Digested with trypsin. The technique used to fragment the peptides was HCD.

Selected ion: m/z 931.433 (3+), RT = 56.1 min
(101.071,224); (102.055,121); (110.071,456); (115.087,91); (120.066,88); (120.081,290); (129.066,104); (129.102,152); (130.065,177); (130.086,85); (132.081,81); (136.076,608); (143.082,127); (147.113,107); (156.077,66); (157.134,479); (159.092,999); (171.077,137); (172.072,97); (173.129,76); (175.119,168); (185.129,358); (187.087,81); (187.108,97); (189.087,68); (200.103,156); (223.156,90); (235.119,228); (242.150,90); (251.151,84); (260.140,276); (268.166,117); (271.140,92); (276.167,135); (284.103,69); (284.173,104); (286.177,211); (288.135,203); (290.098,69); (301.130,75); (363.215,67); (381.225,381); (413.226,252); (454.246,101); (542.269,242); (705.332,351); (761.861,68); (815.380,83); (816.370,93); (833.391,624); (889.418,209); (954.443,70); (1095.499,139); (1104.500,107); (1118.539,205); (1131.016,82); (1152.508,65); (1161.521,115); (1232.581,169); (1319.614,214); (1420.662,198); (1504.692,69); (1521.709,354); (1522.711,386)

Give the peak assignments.
175.119 [y1 +R] | 276.167 [y2 +T] | 413.226 [y3 +H] | 542.269 [y4 +E] | 705.332 [y5 +Y] | 833.391 [y6 +Q] | 1118.539 [y8 +WV] | 1232.581 [y9 +N] | 1319.614 [y10 +S] | 1420.662 [y11 +T] | 1521.709 [y12 +T] | 185.129 [b2 +AL] | 286.177 [b3 +T] | 815.380 [y6-H2O] | 816.370 [y6-NH3] | 1504.692 [y12-NH3] | 1152.508 [y20-NH3^2+] | 268.166 [b3-H2O] | 454.246 [b4-H2O] | 157.134 [a2] | 171.077 [int(TS-H2O)] | 172.072 [int(NG)] | 189.087 [int(TS)] | 260.140 [int(TW-CO)] | 271.140 [int(NGV)] | 288.135 [int(TW)] | 301.130 [int(WN)] | 101.071 [imm. Q] | 102.055 [imm. E] | 110.071 [imm. H] | 136.076 [imm. Y] | 159.092 [imm. W] | 1522.711 [y12 13C]

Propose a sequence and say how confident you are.
ALTWNGGWDNGVTTSNWVQYEHTR
Chance of being right: 0.99

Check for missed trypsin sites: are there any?
It has none.

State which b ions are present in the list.
b2 and b3.

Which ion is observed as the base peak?
The ion imm. W accounts for m/z 159.092: the immonium ion of tryptophan.